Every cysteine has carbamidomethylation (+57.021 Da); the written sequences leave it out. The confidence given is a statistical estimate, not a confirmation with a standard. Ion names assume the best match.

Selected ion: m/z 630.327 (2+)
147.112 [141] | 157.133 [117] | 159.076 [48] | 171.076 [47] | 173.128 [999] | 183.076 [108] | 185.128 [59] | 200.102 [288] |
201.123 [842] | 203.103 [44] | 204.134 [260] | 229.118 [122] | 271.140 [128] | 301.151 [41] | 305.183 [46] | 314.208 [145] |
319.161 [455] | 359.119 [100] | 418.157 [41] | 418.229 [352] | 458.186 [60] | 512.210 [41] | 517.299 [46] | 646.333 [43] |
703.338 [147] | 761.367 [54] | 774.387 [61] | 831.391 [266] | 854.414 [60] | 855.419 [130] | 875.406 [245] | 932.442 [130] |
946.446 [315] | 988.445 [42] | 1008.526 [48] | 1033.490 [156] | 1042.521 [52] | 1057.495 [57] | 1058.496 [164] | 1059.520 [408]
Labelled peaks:
ion	m/z
y(1) +K	147.112
y(2) +G	204.134
y(3) +D	319.161
y(4) +V	418.229
y(5) +V	517.299
y(6) +E	646.333
y(7) +D	761.367
y(8) +N	875.406
y(9) +A	946.446
y(10) +L	1059.520
b(2) +TV	201.123
b(3) +L	314.208
y(3)-H2O	301.151
a(2)	173.128
int LA-CO	157.133
int LA	185.128
int NDE	359.119
int NDEV	458.186
Suggested sequence: TVLANDEVVDGK
Conf.: 99%
Close rivals: none
Mods: none | Chemical formula: C53H90N14O21 | Calculated mass: 1258.6405 Da | Intensity explained: 68% | Source protein: Leucine--tRNA ligase (leuS, Q6MQU3) | Observed mass: 1258.639 Da | Order not fixed by the main ion series: T1-V2
Probable second peptide in the scan: DITTGAGNDIER (2+, m/z 631.30): b(2) 229.118, y(6) 703.338, y(8) 831.391, y(9) 932.442, y(10) 1033.490

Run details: The study tests whether the histone-fold protein Bd0055 is an abundant chromatin component in the predatory bacterium Bdellovibrio bacteriovorus. Label-free proteomics was done on whole cell extracts of attack-phase cells and on sucrose-gradient fractions (soluble top fraction versus nucleoid fraction) to measure protein abundance and nucleoid enrichment. This deposit holds whole cell extract runs and top-fraction runs, each in duplicate. Digestion of the proteins employed trypsin. Fragmentation was carried out by HCD.